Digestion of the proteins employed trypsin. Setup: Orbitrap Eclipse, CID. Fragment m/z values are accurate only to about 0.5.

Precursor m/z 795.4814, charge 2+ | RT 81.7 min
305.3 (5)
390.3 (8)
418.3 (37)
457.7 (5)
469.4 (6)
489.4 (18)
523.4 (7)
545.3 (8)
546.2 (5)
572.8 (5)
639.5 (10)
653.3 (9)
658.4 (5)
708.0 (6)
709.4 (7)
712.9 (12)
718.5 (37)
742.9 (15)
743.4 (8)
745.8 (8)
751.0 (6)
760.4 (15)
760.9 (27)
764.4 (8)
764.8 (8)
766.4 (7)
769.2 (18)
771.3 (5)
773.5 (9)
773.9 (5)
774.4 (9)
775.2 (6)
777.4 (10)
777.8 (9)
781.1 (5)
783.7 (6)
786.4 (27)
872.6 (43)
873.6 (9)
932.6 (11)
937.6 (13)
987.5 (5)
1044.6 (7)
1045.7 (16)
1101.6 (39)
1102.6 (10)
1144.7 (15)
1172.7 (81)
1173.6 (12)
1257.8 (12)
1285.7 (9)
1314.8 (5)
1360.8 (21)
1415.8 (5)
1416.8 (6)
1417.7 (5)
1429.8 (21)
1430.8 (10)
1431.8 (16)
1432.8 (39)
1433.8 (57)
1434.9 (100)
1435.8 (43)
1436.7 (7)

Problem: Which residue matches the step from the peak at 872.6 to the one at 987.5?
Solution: Delta = 114.9; match: aspartate (D) (residue mass 115.0).

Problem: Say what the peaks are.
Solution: 390.3 (a_1), 418.3 (b_1), 489.4 (b_2), 545.3 (y_5), 658.4 (y_6), 718.5 (b_5), 786.4 (parent-H2O 2+), 872.6 (y_8), 873.6 (y_8 isotope), 932.6 (b_7), 987.5 (y_9), 1044.6 (y_10), 1045.7 (b_8), 1101.6 (y_11), 1102.6 (y_11 isotope), 1144.7 (b_9), 1172.7 (y_12), 1173.6 (y_12 isotope), 1257.8 (b_10), 1314.8 (b_11), 1415.8 (b_12)

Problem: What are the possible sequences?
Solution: (tmtpro)-LAGGDTLIVIGTR, 99%